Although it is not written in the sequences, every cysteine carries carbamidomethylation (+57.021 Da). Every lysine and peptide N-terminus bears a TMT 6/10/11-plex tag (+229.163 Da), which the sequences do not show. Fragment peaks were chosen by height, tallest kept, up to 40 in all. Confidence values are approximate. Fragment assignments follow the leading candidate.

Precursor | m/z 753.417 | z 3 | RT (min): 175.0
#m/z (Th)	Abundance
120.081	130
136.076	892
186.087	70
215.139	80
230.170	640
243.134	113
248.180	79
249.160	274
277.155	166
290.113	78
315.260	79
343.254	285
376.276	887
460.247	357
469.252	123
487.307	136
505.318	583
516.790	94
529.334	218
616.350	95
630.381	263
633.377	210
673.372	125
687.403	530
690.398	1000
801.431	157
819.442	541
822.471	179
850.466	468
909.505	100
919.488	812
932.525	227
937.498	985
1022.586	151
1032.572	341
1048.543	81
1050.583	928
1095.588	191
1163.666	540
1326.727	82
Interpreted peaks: 376.276 (y1), 505.318 (y2), 633.377 (y3), 690.398 (y4), 819.442 (y5), 932.525 (y6), 1095.588 (y7), 343.254 (b1), 529.334 (b2), 630.381 (b3), 687.403 (b4), 850.466 (b5), 937.498 (b6), 1050.583 (b7), 1163.666 (b8), 1326.727 (b9), 487.307 (y2-H2O), 616.350 (y3-NH3), 673.372 (y4-NH3), 801.431 (y5-H2O), 919.488 (b6-H2O), 1032.572 (b7-H2O), 315.260 (a1), 822.471 (a5), 909.505 (a6), 1022.586 (a7), 186.087 (internal GQ), 215.139 (internal LE-CO), 243.134 (internal LE), 249.160 (internal LY-CO), 277.155 (internal LY), 136.076 (Y immonium), 230.170 (intact tag)
Possible peptides:
#1 LWTGYSLLYLEGQEK 0.90
Modified residues: only the fixed ones | Formula: C101[13C]8H166N20[15N]2O29 | Monoisotopic mass: 2257.2400 Da | Share of listed intensity explained: 93% | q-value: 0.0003 | Species: Homo sapiens | Observed mass: 2257.229 Da | Order taken from the database: none

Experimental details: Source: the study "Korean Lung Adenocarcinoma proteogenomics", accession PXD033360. organism=Homo sapiens. Conditions of this sample: material: lung tissue; clinical group: never-smoker lung adenocarcinoma without EGFR or ALK alteration; extract: tryptic peptides, high-pH reversed-phase fraction, global proteome; fraction: 21. The sample was digested using trypsin. Peptides were fragmented with HCD and the spectra were recorded on Q Exactive.